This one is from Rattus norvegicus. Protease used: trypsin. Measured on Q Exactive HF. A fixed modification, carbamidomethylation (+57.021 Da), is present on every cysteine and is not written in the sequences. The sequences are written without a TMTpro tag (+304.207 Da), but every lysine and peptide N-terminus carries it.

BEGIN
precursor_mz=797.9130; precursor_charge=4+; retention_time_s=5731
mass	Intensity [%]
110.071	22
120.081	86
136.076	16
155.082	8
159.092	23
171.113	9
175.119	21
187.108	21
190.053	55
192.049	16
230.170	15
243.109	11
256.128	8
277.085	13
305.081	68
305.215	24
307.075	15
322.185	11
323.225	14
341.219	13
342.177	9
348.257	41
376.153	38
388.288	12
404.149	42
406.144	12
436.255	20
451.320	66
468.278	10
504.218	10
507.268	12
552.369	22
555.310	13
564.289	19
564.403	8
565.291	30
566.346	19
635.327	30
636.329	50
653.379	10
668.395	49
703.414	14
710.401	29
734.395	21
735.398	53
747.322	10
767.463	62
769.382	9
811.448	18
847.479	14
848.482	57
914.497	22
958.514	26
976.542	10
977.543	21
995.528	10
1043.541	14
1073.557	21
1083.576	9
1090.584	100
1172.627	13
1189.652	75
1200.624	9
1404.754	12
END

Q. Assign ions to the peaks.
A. 451.320 y(1)+, 566.346 y(2)+, 653.379 y(3)+, 710.401 y(4)+, 811.448 y(5)+, 958.514 y(6)+, 1073.557 y(18)++, 468.278 b(1)+, 555.310 b(2)+, 668.395 b(3)+, 767.463 b(4)+, 914.497 b(5)+, 1043.541 b(6)+, 256.128 int(PTG), 376.153 int(VM(+15.99)E), 120.081 imm. F, 136.076 imm. Y, 305.215 whole tag

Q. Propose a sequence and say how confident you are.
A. YSLVM(+15.99)EADSGTFLPTGLQFTGSDK
Reliability: 0.99

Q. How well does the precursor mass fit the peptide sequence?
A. Taking 797.9134 as the calculated m/z, the error equals -0.5 ppm.